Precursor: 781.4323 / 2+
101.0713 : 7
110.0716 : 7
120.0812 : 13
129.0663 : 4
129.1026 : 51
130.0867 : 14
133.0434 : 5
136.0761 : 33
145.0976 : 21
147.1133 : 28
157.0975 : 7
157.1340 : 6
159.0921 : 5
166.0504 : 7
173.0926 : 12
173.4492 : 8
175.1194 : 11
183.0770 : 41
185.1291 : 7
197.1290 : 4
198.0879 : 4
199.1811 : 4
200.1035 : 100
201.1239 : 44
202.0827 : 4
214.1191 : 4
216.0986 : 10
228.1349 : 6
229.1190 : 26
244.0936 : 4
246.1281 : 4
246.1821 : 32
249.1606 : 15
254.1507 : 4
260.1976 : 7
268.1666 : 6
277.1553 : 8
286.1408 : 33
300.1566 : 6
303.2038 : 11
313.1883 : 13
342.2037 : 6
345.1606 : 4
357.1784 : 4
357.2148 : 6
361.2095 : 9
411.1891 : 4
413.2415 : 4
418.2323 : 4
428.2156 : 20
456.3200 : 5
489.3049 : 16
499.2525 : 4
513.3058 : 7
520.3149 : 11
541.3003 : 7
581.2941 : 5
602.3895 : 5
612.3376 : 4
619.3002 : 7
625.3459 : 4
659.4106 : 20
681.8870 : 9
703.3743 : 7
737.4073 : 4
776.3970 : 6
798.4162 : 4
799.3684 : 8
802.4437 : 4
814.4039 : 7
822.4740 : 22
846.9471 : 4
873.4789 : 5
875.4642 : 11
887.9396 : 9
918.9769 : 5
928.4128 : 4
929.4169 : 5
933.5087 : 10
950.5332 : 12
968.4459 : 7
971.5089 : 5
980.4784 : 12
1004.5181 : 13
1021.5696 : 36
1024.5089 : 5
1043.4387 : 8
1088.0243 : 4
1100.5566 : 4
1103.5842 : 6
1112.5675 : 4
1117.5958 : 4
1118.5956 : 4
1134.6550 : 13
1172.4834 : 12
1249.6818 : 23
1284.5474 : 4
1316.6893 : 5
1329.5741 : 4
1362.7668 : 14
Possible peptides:
1. AQIDLAQYGIKDVK 99%
PTMs: none
Formula: C70H116N18O22
Precursor mass error: -0.7 ppm
Bond coverage: 12 of 13
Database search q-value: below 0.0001
Neutral mass: 1560.850 Da
Fragment matches:
y1: 147.1133
y2: 246.1821
y3: 361.2095
y4: 489.3049
y5: 602.3895
y6: 659.4106
y7: 822.4740
y8: 950.5332
y9: 1021.5696
y10: 1134.6550
y11: 1249.6818
y11^2+: 625.3459
y12: 1362.7668
y12^2+: 681.8870
b2: 200.1035
b3: 313.1883
b4: 428.2156
b5: 541.3003
b6: 612.3376
b12: 1316.6893
y1-18: 129.1026
y1-17: 130.0867
y8-17: 933.5087
y13-17^2+: 737.4073
b2-17: 183.0770
b4-17: 411.1891
a5: 513.3058
internal LA-28: 157.1340
internal LA: 185.1291
internal ID-28: 201.1239
internal ID: 229.1190
internal DLA: 300.1566
internal IDL: 342.2037
internal QID: 357.1784
internal IKD: 357.2148
internal IDLA: 413.2415
Q immonium: 101.0713
Y immonium: 136.0761

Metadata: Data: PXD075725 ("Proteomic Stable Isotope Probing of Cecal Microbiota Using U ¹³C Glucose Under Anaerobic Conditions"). Experimental condition: organism: mouse cecal microbiota; treatment: 100% U-13C glucose labelling; medium: deoxygenated M9 medium with 0.3 g/L sodium thioglycolate; setting: anaerobic incubation. Proteins were digested with trypsin. Fragmentation by HCD; spectra measured on Orbitrap Fusion Lumos.